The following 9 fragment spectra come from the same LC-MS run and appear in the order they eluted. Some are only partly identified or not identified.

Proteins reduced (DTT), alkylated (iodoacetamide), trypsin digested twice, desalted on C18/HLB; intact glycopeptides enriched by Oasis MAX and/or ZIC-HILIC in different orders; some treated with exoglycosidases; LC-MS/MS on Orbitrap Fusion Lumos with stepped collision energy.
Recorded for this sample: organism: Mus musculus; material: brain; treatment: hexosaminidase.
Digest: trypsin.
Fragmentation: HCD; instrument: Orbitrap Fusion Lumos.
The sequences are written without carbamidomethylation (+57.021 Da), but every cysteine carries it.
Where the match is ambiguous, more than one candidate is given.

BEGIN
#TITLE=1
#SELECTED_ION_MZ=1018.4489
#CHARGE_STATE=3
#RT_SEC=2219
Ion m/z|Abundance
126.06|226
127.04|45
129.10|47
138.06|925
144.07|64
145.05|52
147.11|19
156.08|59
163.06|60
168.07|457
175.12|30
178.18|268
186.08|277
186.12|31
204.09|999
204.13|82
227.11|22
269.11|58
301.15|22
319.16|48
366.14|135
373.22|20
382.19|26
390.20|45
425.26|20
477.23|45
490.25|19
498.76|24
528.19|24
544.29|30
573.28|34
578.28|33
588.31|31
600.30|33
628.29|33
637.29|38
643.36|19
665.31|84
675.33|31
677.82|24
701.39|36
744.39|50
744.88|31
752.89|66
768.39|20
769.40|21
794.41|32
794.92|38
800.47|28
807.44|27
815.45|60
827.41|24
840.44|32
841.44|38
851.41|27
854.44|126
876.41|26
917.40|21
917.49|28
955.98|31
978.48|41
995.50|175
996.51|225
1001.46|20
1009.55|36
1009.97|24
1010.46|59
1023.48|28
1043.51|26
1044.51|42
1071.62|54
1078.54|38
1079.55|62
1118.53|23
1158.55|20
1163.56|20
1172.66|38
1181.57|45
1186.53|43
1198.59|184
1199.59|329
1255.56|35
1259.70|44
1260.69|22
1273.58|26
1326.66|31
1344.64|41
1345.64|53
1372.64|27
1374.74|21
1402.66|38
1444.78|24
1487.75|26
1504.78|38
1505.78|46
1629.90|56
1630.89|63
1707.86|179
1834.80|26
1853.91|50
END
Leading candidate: MHINGSNVQVLHR with an N-glycan of about 1549 Da, composition not settled
Certainty: probable, 90%
Interpreted peaks: 138.06 -> HexNAc fragment oxonium, 144.07 -> HexNAc fragment oxonium, 168.07 -> HexNAc-2H2O oxonium, 175.12 -> y1, 186.08 -> HexNAc-H2O oxonium, 204.09 -> HexNAc oxonium, 269.11 -> b2, 301.15 -> int SNV, 366.14 -> HexHexNAc oxonium, 382.19 -> b3, 425.26 -> y3, 528.19 -> Hex2HexNAc oxonium, 752.89 -> Y0^2, 854.44 -> Y1^2, 955.98 -> Y2^2, 1009.55 -> y9, 1504.78 -> Y0, 1505.78 -> Y0 13C, 1707.86 -> Y1

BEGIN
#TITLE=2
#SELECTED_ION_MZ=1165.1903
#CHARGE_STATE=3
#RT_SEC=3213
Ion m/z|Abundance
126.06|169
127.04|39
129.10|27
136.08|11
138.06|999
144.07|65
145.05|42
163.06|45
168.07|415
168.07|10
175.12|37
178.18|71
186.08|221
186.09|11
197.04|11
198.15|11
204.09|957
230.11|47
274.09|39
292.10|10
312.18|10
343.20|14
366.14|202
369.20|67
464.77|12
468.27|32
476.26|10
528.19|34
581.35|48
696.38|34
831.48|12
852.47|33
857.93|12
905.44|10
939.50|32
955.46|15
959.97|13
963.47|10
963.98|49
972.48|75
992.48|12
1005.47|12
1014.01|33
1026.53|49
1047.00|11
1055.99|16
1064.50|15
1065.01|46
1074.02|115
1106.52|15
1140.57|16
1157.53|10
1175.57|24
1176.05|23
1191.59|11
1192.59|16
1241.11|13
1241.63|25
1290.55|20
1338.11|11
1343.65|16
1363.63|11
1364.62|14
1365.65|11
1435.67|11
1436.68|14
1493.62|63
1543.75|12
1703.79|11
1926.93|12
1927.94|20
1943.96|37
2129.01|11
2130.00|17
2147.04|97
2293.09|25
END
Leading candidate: TQLTCSLNSSGVDIVGHR, glycosylated (about 1550 Da of glycan, composition uncertain)
Certainty: probable, 90%
Interpreted peaks: 138.06 -> HexNAc fragment oxonium, 144.07 -> HexNAc fragment oxonium, 168.07 -> HexNAc-2H2O oxonium, 175.12 -> y1, 186.08 -> HexNAc-H2O oxonium, 204.09 -> HexNAc oxonium, 230.11 -> b2, 312.18 -> y2, 343.20 -> b3, 366.14 -> HexHexNAc oxonium, 369.20 -> y3, 468.27 -> y4, 528.19 -> Hex2HexNAc oxonium, 581.35 -> y5, 696.38 -> y6, 852.47 -> y8, 857.93 -> y16^2, 939.50 -> y9, 972.48 -> Y0^2, 1005.47 -> b9, 1026.53 -> y10, 1074.02 -> Y1^2, 1140.57 -> y11, 1175.57 -> Y2^2, 1363.63 -> b13, 1364.62 -> b13 13C, 1943.96 -> Y0, 2147.04 -> Y1, 2293.09 -> Y1+Fuc

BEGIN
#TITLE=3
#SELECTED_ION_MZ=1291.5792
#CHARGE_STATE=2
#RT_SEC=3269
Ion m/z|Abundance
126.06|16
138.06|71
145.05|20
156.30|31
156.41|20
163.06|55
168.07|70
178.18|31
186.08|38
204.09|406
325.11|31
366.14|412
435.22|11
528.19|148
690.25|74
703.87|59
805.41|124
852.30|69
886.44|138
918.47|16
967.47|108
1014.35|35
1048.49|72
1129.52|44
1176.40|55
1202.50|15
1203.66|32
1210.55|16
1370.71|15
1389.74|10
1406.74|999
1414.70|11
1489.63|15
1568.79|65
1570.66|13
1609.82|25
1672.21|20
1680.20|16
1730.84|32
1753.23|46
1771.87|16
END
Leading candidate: not identified

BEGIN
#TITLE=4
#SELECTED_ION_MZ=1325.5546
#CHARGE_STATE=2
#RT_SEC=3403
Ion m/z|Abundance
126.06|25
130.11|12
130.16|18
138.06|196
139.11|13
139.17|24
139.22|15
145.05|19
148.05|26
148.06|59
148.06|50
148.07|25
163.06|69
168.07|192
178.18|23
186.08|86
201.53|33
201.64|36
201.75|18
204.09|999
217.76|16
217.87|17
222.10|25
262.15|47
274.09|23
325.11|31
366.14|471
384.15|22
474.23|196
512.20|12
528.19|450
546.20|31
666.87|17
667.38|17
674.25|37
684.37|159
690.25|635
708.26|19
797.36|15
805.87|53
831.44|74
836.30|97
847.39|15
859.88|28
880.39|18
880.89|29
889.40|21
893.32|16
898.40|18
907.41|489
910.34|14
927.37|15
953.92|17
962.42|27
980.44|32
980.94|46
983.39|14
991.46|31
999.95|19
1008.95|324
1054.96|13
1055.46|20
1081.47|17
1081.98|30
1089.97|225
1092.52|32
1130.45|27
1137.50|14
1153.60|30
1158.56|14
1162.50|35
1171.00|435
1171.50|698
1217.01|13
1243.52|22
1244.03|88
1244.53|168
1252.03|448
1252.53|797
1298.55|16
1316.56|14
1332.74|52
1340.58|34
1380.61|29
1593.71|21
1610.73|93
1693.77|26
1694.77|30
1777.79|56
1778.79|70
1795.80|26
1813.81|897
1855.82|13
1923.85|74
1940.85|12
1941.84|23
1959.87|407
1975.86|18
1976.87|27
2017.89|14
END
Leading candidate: FEN(+1038.38)QTCFPLPDSR at M+1
Certainty: probable, 90%
Interpreted peaks: 138.06 -> HexNAc fragment oxonium, 168.07 -> HexNAc-2H2O oxonium, 186.08 -> HexNAc-H2O oxonium, 204.09 -> HexNAc oxonium, 262.15 -> y2, 366.14 -> HexHexNAc oxonium, 474.23 -> y4, 512.20 -> HexHexNAcFuc oxonium, 528.19 -> Hex2HexNAc oxonium, 684.37 -> y6, 805.87 -> Y0^2, 831.44 -> y7, 907.41 -> Y1^2, 910.34 -> b7-NH3, 927.37 -> b7, 980.44 -> Y1+Fuc^2, 980.94 -> Y1+Fuc^2 13C, 991.46 -> y8, 1008.95 -> Y2^2, 1081.98 -> Y2+Fuc^2, 1089.97 -> Y3^2, 1092.52 -> y9, 1137.50 -> b9, 1171.00 -> Y4^2, 1171.50 -> Y4^2 13C, 1252.03 -> Y5^2, 1252.53 -> Y5^2 13C, 1610.73 -> Y0, 1813.81 -> Y1, 1959.87 -> Y1+Fuc

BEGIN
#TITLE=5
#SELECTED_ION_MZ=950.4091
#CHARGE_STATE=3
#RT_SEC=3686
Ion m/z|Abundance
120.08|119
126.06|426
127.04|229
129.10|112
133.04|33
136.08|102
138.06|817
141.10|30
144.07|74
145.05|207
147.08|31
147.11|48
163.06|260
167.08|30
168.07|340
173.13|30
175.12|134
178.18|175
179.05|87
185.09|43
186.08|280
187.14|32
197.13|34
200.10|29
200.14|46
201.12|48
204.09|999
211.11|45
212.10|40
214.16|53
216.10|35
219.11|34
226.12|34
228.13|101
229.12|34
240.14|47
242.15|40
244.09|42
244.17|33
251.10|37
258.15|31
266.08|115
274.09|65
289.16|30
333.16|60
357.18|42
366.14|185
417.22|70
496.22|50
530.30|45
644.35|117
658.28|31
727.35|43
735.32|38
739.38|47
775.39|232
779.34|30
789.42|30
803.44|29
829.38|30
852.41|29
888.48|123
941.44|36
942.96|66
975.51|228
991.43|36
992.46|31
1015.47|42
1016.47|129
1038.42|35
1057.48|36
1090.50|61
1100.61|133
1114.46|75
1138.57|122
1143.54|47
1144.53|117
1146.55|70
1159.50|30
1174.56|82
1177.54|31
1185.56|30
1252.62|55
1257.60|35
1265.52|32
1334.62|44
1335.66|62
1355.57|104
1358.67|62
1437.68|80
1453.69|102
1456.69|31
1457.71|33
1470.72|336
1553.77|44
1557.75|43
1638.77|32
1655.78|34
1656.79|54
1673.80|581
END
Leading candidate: FANYSIMNLQNR with an N-glycan of about 1378 Da, composition not settled
Certainty: probable, 90%
Interpreted peaks: 120.08 -> imm F, 136.08 -> imm Y, 138.06 -> HexNAc fragment oxonium, 144.07 -> HexNAc fragment oxonium, 168.07 -> HexNAc-2H2O oxonium, 173.13 -> int SI-CO, 175.12 -> y1, 186.08 -> HexNAc-H2O oxonium, 200.14 -> int NL-CO, 201.12 -> int SI, 204.09 -> HexNAc oxonium, 214.16 -> int LQ-CO, 219.11 -> b2, 228.13 -> int NL, 242.15 -> int LQ, 251.10 -> int YS, 289.16 -> y2, 333.16 -> b3, 366.14 -> HexHexNAc oxonium, 417.22 -> y3, 496.22 -> b4, 530.30 -> y4, 644.35 -> y5, 775.39 -> y6, 888.48 -> y7, 975.51 -> y8, 1138.57 -> y9, 1252.62 -> y10, 1470.72 -> Y0, 1673.80 -> Y1

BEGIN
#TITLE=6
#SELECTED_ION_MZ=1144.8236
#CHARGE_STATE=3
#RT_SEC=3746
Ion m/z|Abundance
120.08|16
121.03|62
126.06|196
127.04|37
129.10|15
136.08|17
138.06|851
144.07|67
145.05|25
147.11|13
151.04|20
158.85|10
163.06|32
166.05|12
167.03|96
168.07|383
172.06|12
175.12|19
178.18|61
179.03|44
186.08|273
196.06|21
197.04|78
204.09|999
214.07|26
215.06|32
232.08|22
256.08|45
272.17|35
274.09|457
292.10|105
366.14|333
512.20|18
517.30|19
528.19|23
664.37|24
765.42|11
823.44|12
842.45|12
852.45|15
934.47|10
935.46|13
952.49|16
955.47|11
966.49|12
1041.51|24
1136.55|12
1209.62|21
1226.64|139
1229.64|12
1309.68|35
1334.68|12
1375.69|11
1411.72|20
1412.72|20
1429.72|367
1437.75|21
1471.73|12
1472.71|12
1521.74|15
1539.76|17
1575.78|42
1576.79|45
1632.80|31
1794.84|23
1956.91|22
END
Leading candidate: FINSTFLEQK plus an N-glycan near 2206 Da; its composition is open
Certainty: probable, 90%
Interpreted peaks: 120.08 -> imm F, 129.10 -> y1-H2O, 138.06 -> HexNAc fragment oxonium, 144.07 -> HexNAc fragment oxonium, 147.11 -> y1, 168.07 -> HexNAc-2H2O oxonium, 186.08 -> HexNAc-H2O oxonium, 204.09 -> HexNAc oxonium, 274.09 -> NeuAc-H2O oxonium, 292.10 -> NeuAc oxonium, 366.14 -> HexHexNAc oxonium, 512.20 -> HexHexNAcFuc oxonium, 517.30 -> y4, 528.19 -> Hex2HexNAc oxonium, 664.37 -> y5, 765.42 -> y6, 823.44 -> b7, 852.45 -> y7, 934.47 -> b8-H2O, 935.46 -> b8-NH3, 952.49 -> b8, 966.49 -> y8, 1226.64 -> Y0, 1429.72 -> Y1, 1575.78 -> Y1+Fuc, 1576.79 -> Y1+Fuc 13C, 1632.80 -> Y2, 1794.84 -> Y3, 1956.91 -> Y4

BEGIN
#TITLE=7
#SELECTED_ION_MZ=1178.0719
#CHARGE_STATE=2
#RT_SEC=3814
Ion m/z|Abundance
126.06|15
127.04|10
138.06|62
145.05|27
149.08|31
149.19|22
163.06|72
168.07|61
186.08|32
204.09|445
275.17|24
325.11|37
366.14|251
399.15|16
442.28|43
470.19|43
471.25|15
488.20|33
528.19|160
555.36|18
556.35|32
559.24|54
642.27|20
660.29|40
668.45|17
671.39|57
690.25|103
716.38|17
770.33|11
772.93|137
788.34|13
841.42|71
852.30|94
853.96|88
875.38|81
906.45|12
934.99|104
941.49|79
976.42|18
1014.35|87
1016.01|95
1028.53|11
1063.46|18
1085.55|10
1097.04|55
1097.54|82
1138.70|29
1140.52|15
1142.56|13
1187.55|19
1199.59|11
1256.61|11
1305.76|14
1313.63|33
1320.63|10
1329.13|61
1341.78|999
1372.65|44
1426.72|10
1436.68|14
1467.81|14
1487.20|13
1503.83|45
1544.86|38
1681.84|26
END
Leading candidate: ANATLLLGPLR carrying about 1216 Da of N-glycan of unsettled composition
Certainty: probable, 90%
Interpreted peaks: 138.06 -> HexNAc fragment oxonium, 168.07 -> HexNAc-2H2O oxonium, 186.08 -> HexNAc-H2O oxonium, 204.09 -> HexNAc oxonium, 366.14 -> HexHexNAc oxonium, 442.28 -> y4, 471.25 -> b5, 528.19 -> Hex2HexNAc oxonium, 555.36 -> y5, 668.45 -> y6, 671.39 -> Y1^2, 772.93 -> Y2^2, 853.96 -> Y3^2, 934.99 -> Y4^2, 1016.01 -> Y5^2, 1138.70 -> Y0, 1341.78 -> Y1, 1544.86 -> Y2

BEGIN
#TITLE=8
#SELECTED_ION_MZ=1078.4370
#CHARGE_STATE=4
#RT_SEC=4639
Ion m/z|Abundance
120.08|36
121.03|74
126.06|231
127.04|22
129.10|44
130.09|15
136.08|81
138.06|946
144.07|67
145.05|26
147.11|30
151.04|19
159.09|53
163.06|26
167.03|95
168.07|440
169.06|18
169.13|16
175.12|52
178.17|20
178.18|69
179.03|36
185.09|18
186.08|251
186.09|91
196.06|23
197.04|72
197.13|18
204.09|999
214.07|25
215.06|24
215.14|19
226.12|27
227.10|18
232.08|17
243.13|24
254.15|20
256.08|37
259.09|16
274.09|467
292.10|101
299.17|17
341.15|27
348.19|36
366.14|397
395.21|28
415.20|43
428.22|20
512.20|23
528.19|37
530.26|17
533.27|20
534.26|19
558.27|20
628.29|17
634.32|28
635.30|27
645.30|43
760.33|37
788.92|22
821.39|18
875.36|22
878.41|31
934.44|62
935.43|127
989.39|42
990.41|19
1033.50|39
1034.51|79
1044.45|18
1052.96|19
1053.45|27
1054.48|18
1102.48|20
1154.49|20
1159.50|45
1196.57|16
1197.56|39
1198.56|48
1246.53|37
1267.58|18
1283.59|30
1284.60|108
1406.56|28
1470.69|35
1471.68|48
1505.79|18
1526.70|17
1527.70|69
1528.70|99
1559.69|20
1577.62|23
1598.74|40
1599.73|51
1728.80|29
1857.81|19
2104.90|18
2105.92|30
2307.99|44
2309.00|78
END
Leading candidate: LDWLGNCSGLNDDSYGYR carrying about 2206 Da of N-glycan of unsettled composition
Certainty: probable, 90%
Interpreted peaks: 136.08 -> imm Y, 138.06 -> HexNAc fragment oxonium, 144.07 -> HexNAc fragment oxonium, 159.09 -> imm W, 168.07 -> HexNAc-2H2O oxonium, 175.12 -> y1, 186.08 -> HexNAc-H2O oxonium, 204.09 -> HexNAc oxonium, 274.09 -> NeuAc-H2O oxonium, 292.10 -> NeuAc oxonium, 366.14 -> HexHexNAc oxonium, 395.21 -> y3, 415.20 -> b3, 512.20 -> HexHexNAcFuc oxonium, 528.19 -> Hex2HexNAc oxonium, 558.27 -> y4, 645.30 -> y5, 760.33 -> y6, 875.36 -> y7, 989.39 -> y8, 1052.96 -> Y0^2, 1053.45 -> Y0^2 13C, 1102.48 -> y9, 1154.49 -> Y1^2, 1159.50 -> y10, 1246.53 -> y11, 1406.56 -> y12, 1577.62 -> y14, 2104.90 -> Y0, 2105.92 -> Y0 13C, 2307.99 -> Y1, 2309.00 -> Y1 13C

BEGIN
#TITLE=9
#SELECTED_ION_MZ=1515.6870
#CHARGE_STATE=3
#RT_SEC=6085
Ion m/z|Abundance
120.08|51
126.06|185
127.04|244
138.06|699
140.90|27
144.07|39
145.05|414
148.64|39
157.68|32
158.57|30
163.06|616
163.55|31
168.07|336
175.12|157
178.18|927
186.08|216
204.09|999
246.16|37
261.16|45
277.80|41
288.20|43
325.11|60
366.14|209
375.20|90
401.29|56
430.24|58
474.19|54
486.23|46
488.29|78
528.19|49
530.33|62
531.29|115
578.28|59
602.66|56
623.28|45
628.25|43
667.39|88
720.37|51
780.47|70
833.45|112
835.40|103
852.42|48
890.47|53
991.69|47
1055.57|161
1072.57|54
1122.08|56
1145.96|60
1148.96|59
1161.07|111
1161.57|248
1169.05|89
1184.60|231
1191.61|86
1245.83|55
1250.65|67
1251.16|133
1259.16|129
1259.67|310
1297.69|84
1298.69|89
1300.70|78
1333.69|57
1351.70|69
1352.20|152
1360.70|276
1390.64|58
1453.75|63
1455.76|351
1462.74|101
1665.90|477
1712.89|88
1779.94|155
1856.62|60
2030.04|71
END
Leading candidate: FLNLSYNPIGTIEGSMLHELLR plus an N-glycan near 2028 Da; its composition is open
Certainty: probable, 90%
Interpreted peaks: 120.08 -> imm F, 138.06 -> HexNAc fragment oxonium, 144.07 -> HexNAc fragment oxonium, 168.07 -> HexNAc-2H2O oxonium, 175.12 -> y1, 186.08 -> HexNAc-H2O oxonium, 204.09 -> HexNAc oxonium, 261.16 -> b2, 288.20 -> y2, 366.14 -> HexHexNAc oxonium, 375.20 -> b3, 401.29 -> y3, 488.29 -> b4, 528.19 -> Hex2HexNAc oxonium, 530.33 -> y4, 667.39 -> y5, 720.37 -> b6-H2O, 780.47 -> y6, 833.45 -> y15^2, 835.40 -> b7-NH3, 852.42 -> b7, 890.47 -> y16^2, 1055.57 -> y9, 1184.60 -> y10, 1259.16 -> Y0^2, 1259.67 -> Y0^2 13C, 1297.69 -> y11, 1298.69 -> y11 13C, 1333.69 -> b12, 1360.70 -> Y1^2, 1455.76 -> y13, 1462.74 -> b13, 1665.90 -> y15, 1779.94 -> y16, 2030.04 -> y18